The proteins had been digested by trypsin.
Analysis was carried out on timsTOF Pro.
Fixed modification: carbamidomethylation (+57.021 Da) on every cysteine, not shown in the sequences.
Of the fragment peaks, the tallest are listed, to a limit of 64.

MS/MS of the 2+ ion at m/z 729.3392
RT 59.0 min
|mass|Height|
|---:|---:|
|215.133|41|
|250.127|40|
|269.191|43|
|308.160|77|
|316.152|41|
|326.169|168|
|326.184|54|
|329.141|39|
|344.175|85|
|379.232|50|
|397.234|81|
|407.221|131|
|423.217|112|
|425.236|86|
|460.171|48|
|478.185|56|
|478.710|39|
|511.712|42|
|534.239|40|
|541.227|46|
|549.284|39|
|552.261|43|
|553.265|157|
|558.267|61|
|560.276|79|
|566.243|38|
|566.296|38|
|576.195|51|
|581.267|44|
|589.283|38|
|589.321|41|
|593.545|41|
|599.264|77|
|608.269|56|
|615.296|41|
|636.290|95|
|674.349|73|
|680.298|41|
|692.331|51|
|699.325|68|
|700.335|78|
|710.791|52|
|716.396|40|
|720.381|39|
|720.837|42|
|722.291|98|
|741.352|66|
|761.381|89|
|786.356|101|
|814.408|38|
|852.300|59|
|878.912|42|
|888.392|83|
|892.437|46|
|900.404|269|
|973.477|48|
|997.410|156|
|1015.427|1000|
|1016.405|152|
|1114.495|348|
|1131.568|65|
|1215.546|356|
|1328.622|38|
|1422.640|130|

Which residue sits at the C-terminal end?
Residue: lysine (K).

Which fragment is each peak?
a2 (215.133), b3-H2O (326.169), internal-VDN (329.141), b3 (344.175), y3 (423.217), b4-H2O (425.236), internal-NSFE (478.185), y4-H2O (534.239), y4 (552.261), b5 (558.267), y10-H2O(2+) (599.264), y10(2+) (608.269), y5 (699.325), precursor-NH3(2+) (720.837), y6 (786.356), b8-H2O (888.392), y7 (900.404), y8-H2O (997.410), y8 (1015.427), y9 (1114.495), y10 (1215.546), y11 (1328.622)

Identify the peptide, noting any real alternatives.
ELTVDNSFEFEK (99%)

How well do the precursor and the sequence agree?
The calculated m/z is 729.3434, so the error is -5.7 ppm.

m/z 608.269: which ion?
At m/z 608.269 the ion is y10(2+), which denotes the last 10 residues (TVDNSFEFEK), charge 2+.

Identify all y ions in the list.
y3, y4, y5, y6, y7, y8, y9, y10 and y11.

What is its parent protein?
Probable ribosome biogenesis protein RLP24 (RSL24D1, Q3SZ12), residues 62 to 73.